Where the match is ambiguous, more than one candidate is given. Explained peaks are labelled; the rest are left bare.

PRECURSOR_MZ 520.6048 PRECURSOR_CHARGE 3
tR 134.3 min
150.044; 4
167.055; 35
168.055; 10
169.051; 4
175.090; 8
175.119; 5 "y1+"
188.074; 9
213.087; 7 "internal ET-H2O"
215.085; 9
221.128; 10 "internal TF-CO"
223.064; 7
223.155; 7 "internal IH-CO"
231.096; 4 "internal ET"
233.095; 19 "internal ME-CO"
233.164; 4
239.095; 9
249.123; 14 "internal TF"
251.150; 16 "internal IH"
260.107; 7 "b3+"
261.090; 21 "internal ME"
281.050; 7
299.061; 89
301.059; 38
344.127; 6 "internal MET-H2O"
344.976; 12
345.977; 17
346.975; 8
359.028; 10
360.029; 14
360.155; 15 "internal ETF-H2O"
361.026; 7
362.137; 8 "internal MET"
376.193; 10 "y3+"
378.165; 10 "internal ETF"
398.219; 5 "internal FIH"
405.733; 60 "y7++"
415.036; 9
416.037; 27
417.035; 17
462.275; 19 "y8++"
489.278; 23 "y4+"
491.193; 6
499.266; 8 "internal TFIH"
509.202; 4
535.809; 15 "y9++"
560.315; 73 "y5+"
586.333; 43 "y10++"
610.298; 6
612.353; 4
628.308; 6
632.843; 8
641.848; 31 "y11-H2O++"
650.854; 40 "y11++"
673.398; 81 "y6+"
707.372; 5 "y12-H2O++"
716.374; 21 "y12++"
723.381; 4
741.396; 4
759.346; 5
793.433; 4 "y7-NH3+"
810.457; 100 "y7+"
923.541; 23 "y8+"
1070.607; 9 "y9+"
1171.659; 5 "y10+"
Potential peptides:
1) GAMETFIHLALNSR	confident
PTMs: none
Formula: C68H110N20O20S
Calculated monoisotopic mass: 1558.7926 Da
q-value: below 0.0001
Protein: RNA-free ribonuclease P (aq_880, O67035)

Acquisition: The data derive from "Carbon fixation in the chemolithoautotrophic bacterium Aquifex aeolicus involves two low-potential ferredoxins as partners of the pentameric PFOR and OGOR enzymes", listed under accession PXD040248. Sample species: Aquifex aeolicus. Enzyme used for proteolysis: trypsin. The instrument was Q Exactive, and the fragmentation method was HCD.